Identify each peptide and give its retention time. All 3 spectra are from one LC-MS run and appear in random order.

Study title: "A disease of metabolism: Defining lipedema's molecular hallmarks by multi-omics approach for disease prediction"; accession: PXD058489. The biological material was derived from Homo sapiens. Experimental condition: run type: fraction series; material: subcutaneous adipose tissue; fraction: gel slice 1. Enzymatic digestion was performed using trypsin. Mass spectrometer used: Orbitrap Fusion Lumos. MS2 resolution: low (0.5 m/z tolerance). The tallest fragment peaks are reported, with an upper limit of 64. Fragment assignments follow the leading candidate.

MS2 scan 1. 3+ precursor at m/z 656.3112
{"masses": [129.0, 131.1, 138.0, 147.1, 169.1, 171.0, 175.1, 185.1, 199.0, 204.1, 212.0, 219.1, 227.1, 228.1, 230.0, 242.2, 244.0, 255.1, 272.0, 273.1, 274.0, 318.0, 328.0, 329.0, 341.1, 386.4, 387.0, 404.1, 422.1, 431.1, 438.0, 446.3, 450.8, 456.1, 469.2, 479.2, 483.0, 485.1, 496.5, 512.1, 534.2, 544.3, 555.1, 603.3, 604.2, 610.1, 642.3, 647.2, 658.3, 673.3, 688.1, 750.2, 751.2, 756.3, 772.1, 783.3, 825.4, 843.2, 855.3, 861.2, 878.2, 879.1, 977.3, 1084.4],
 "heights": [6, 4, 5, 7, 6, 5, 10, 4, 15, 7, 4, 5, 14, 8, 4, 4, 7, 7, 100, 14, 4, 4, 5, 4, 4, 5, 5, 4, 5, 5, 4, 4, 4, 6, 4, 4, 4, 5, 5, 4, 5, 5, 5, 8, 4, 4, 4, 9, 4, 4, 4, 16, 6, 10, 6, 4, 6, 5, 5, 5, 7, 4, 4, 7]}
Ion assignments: y2 or b3 at 272.0 | y6 at 750.2 | y1 at 175.1 | y5 at 603.3 | a3 at 244.0 | y7 at 878.2 | y6 M+1 at 751.2 | y4-NH3 at 485.1 | b9^2+ at 422.1 | b2 at 171.0 | y7-NH3 at 861.2 | b7 at 673.3 | y7 M+1 at 879.1 | y8 at 977.3 | y5 M+1 at 604.2
Candidates:
1. IGTDGTQVAM[Oxidation]VQFTDDPR	very strong
RT (min): 90.9

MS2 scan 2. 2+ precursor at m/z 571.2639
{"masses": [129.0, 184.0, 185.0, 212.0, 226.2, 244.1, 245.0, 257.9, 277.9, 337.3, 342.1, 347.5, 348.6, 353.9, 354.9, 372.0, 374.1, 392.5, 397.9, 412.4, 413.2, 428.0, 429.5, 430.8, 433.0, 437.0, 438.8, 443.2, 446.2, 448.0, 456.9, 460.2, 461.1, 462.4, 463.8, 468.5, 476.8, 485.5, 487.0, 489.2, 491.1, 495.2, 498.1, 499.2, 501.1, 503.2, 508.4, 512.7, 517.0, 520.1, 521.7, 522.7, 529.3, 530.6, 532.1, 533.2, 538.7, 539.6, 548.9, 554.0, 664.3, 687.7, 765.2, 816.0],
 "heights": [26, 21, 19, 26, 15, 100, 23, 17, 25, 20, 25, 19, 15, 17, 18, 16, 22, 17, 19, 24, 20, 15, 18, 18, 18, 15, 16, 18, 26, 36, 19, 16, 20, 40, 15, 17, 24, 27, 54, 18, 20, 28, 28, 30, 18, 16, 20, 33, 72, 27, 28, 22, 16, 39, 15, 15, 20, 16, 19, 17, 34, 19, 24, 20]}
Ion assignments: y2 at 244.1 | y5 at 664.3 | y1-H2O at 129.0 | b2-H2O at 212.0 | y6 at 765.2 | b4-NH3 at 461.1 | y7^2+ at 456.9 | y4 at 501.1 | y3 at 372.0 | b4-H2O at 460.2 | y2-H2O at 226.2
Candidates:
1. QTM[Oxidation]TYEQPK	very strong
RT (min): 35.3

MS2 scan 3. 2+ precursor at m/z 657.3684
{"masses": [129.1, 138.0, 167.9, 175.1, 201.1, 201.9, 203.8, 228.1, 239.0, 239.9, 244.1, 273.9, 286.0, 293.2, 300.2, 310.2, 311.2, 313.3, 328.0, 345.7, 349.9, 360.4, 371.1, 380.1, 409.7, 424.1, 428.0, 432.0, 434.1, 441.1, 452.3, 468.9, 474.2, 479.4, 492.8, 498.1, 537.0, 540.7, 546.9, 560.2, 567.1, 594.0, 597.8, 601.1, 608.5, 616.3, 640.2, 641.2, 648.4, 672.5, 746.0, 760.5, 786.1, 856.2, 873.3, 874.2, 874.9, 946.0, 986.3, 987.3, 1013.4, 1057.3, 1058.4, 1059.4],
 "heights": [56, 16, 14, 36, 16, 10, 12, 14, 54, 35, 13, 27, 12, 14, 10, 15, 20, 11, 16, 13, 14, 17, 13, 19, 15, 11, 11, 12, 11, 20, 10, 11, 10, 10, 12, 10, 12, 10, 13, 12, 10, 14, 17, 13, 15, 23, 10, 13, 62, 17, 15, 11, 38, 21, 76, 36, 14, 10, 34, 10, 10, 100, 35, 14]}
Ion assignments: y10 at 1057.3 | y8 at 873.3 | p-H2O^2+ at 648.4 | b2-H2O at 239.0 | y7 at 786.1 | y8 M+1 at 874.2 | y1 at 175.1 | y10 M+1 at 1058.4 | y9 at 986.3 | b4 at 441.1 | b3 at 328.0 | b3-H2O at 310.2 | y5 at 601.1 | y2-NH3 at 286.0 | b4-NH3 at 424.1 | y9 M+1 at 987.3 | a3 at 300.2
Candidates:
1. QKALSNAANLQR	very strong
RT (min): 42.4